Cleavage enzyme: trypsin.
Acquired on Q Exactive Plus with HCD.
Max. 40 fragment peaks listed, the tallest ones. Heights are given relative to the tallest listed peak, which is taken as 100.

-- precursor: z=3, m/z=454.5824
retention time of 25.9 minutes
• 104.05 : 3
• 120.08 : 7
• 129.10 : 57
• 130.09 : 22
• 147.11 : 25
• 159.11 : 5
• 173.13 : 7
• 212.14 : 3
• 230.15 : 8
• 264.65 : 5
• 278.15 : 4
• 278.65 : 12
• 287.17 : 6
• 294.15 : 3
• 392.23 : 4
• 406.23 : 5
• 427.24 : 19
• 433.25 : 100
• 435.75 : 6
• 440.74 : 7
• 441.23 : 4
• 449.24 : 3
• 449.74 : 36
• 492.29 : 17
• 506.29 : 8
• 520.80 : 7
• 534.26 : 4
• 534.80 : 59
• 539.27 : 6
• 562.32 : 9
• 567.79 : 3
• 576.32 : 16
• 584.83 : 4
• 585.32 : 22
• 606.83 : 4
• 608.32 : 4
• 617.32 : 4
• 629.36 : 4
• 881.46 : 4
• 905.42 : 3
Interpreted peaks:
147.11: y1 +K
294.15: y2 +M[+15.9949]
278.65: b4++
406.23: b7++ +LAA
449.74: b8++ +S
506.29: b9++ +I
534.80: b10++ +G
608.32: b11++ +M[+15.9949]
129.10: y1-H2O
130.09: y1-NH3
230.15: y2-CH4SO
287.17: y3-CH4SO
534.26: y5-NH3
629.36: y7-CH4SO
539.27: b4-NH3
881.46: b8-NH3
440.74: b8-H2O++
441.23: b8-NH3++
433.25: parent-CH4SO+++
104.05: imm M
Call: RRNELAASIGM[+15.9949]K (firm)
Calculated monoisotopic mass: 1360.7245 Da | Intensity explained: 71% | Bond coverage: 6 of 11 | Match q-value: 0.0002 | Observed mass: 1360.725 Da